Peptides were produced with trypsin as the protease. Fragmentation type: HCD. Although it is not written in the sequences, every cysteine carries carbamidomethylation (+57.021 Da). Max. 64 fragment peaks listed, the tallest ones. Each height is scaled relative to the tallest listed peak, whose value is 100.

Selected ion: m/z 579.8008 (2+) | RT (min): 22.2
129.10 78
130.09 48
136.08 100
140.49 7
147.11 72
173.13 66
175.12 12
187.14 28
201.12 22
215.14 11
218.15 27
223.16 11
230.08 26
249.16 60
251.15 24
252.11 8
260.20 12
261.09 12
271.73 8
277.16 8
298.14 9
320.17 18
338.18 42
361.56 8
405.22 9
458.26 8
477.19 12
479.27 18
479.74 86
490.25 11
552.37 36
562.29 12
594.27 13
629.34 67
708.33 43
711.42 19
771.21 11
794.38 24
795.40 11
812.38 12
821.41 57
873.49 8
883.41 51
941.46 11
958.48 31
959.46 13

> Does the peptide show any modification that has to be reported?
No.

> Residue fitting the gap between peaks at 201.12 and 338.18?
Gap 137.06: histidine (H), residue mass 137.06.

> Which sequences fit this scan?
SIHLNDNFAK 0.99

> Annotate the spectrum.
{"y1+ +K": 147.11, "y2+ +A": 218.15, "y4+ +NF": 479.27, "y6+ +ND": 708.33, "y7+ +L": 821.41, "y8+ +H": 958.48, "y8++": 479.74, "b2+ +SI": 201.12, "b3+ +H": 338.18, "b7+": 794.38, "b8+ +F": 941.46, "y1-H2O+": 129.10, "y1-NH3+": 130.09, "b3-H2O+": 320.17, "a2+": 173.13, "int IH-CO": 223.16, "int ND": 230.08, "int IH": 251.15}

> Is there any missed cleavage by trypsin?
No site was missed.

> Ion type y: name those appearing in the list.
y1, y2, y4, y6, y7 and y8.

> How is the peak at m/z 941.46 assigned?
m/z 941.46 represents b8+, namely the first 8 residues (SIHLNDNF), charge 1+.